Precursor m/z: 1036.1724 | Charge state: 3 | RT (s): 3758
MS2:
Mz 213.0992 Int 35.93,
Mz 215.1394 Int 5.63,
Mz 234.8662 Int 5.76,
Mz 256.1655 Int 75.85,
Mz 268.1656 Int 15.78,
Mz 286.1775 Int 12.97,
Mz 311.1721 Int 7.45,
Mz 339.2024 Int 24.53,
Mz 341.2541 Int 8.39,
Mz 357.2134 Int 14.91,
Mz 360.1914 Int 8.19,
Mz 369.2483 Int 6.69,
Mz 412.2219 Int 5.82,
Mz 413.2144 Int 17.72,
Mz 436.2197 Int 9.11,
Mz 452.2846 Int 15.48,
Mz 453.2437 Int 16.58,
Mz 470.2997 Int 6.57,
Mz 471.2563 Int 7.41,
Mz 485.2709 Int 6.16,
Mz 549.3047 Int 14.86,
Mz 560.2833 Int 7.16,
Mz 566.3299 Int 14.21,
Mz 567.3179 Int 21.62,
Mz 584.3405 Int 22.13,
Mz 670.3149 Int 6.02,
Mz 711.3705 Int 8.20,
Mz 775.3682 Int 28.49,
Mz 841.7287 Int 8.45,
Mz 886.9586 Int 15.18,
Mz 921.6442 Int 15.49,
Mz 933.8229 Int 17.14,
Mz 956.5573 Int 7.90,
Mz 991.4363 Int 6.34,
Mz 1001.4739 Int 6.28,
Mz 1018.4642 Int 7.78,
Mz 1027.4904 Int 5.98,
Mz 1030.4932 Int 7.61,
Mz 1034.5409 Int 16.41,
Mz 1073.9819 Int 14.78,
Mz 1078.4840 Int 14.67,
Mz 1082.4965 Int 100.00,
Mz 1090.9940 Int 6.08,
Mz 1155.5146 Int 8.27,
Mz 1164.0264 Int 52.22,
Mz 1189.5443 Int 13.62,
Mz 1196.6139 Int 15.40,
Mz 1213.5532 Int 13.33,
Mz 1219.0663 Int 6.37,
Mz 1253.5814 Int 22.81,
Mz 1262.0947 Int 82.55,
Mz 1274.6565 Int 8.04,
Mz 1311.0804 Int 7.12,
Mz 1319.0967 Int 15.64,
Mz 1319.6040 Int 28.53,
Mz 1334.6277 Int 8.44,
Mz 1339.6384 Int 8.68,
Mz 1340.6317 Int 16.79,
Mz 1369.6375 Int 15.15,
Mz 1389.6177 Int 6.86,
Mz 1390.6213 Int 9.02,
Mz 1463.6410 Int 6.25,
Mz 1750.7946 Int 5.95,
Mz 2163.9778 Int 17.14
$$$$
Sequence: IAALTNPVYPSDQTTAEKQSTDSGAFSIGH (prob. 0.90)
Molecular formula: C134H208N36O49
Calculated monoisotopic mass: 3105.4891 Da
Precursor mass error: +2.0 ppm
Matched intensity: 70%
Source protein: P2X purinoceptor 3 (P2RX3, P56373)
Protein positions: 368-397
Taxon: Homo sapiens
Neutral mass: 3105.495 Da
Residues whose order the peaks leave open: I1-A3, P10-E17, K18-Q19, T21-D22, S23-A25, S27-I28, G29-H30
Assignments:
mz,ion
213.0992,y2
215.1394,internal LT
256.1655,b3
268.1656,internal ALT-18
286.1775,internal ALT
311.1721,internal NPV
341.2541,a4
357.2134,internal AALT
360.1914,internal PVY
369.2483,b4
412.2219,internal TNPV
413.2144,y4
452.2846,b5-18
470.2997,b5
560.2833,y5
566.3299,b6-18
567.3179,b6-17
584.3405,b6
775.3682,y8
991.4363,y10
1030.4932,precursor-17^3
1073.9819,y21-17^2
1078.4840,y11
1082.4965,y21^2
1155.5146,y22-17^2
1164.0264,y22^2
1213.5532,y23^2
1253.5814,y24-17^2
1262.0947,y24^2
1319.0967,y25^2
1319.6040,y25^2 isotope
1334.6277,y13
1369.6375,y26^2
2163.9778,y21

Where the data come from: Organisms in this study: Homo sapiens and Mus musculus. Experimental condition: strain: hiPSC-derived induced neurons; material: induced neurons; time: 3 weeks; extract: postsynaptic density fraction. Digest: trypsin. Spectra from Q Exactive, fragmentation method HCD.